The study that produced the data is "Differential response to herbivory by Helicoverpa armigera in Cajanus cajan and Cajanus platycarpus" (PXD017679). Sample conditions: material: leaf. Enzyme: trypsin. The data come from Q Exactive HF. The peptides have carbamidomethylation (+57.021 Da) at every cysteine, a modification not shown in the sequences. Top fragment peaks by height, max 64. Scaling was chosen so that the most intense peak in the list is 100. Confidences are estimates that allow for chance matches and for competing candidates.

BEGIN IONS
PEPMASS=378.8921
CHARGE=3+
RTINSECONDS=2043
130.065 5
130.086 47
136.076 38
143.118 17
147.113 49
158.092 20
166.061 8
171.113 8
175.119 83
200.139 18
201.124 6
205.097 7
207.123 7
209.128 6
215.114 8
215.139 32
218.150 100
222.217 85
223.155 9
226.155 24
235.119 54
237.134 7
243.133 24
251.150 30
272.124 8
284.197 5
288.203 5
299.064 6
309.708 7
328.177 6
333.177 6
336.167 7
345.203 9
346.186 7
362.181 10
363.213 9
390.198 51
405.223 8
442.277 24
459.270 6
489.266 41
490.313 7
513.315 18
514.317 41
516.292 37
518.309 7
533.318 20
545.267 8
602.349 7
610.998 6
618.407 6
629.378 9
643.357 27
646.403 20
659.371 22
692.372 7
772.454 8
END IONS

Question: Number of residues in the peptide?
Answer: It has 11 residues.

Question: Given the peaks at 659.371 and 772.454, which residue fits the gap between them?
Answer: Gap of 113.083 observed, consistent with residue mass 113.084 for leucine or isoleucine (L/I).

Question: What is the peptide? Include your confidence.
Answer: KPHLGLVGDAK, 0.99

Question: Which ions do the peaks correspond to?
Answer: 147.113 y1, 218.150 y2, 333.177 y3, 390.198 y4, 489.266 y5, 602.349 y6, 659.371 y7, 772.454 y8, 226.155 b2, 363.213 b3, 533.318 b5, 646.403 b6, 130.086 y1-NH3, 200.139 y2-H2O, 201.124 y2-NH3, 209.128 b2-NH3, 345.203 b3-H2O, 346.186 b3-NH3, 516.292 b5-NH3, 629.378 b6-NH3, 618.407 a6, 143.118 internal-LG-CO, 171.113 internal-LG, 207.123 internal-PH-CO, 223.155 internal-HL-CO, 235.119 internal-PH, 251.150 internal-HL, 272.124 internal-VGD, 284.197 internal-LGL, 405.223 internal-PHLG, 518.309 internal-PHLGL